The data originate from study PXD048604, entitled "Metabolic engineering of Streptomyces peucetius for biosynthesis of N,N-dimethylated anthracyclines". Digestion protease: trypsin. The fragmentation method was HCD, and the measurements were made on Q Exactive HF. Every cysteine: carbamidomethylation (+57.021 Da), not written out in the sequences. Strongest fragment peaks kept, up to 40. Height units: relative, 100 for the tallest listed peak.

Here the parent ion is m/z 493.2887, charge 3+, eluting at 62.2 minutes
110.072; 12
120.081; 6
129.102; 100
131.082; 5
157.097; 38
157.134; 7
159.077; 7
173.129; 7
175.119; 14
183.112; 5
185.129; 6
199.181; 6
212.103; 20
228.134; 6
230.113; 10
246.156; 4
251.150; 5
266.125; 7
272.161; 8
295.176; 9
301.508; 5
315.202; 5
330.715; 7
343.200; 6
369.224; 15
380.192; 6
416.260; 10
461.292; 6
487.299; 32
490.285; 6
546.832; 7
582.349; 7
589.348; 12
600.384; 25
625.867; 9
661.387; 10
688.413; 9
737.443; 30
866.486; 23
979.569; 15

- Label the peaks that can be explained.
  110.072: immonium H | 129.102: a2 | 131.082: internal-AS-CO | 157.097: b2 | 157.134: internal-AL-CO | 159.077: internal-AS | 175.119: y1 | 185.129: internal-AL | 212.103: internal-ASA-H2O | 228.134: b3 | 230.113: internal-ASA | 246.156: y2 | 251.150: internal-HI | 272.161: internal-SAL | 343.200: internal-ASAL | 369.224: y7++ | 380.192: internal-LEH | 416.260: y4 | 487.299: y5 | 490.285: y9++ | 546.832: y10++ | 582.349: y11++ | 600.384: y6 | 625.867: y12++ | 661.387: y13++ | 737.443: y7 | 866.486: y8 | 979.569: y9

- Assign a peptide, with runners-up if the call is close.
  GVASALLEHIAAVAR
ID confidence: secure

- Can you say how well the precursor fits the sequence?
  The calculated m/z comes out at 493.2877, for an error of +2.0 ppm.

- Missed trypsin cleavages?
  Missed sites: 0.